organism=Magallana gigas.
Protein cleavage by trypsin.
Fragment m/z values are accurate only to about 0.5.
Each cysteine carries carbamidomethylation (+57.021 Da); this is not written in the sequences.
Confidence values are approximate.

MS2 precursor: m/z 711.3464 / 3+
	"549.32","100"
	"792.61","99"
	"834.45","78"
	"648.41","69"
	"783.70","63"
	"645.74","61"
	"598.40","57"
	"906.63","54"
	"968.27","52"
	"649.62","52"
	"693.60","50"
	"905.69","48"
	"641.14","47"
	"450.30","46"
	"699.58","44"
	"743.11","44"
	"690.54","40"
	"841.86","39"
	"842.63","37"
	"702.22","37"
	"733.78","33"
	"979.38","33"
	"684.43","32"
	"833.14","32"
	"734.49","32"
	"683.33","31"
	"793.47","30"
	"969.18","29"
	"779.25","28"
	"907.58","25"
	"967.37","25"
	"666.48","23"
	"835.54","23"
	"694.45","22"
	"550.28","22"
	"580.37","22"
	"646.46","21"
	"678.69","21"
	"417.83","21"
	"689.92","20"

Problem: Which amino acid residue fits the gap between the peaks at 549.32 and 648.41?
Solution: Difference 99.09, in line with valine (V) (residue mass 99.07).

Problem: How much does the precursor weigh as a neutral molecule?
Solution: Multiplying (m/z − 1.00728) by 3 gives a neutral mass of 2131.017 Da.

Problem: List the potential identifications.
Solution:
1. DHDLGQSVDIFAWVVQM(+15.99)R - 0.99

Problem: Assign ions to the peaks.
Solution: y6++ or b8-H2O++ at 417.83; y3 at 450.30; y4 at 549.32; y4 isotope at 550.28; y10++ at 641.14; y5 at 648.41; b6 at 666.48; y11++ at 690.54; b13++ at 743.11; b14++ at 792.61; y6 at 834.45; y6 isotope at 835.54; b15++ at 841.86; b9 at 967.37; b17++ at 979.38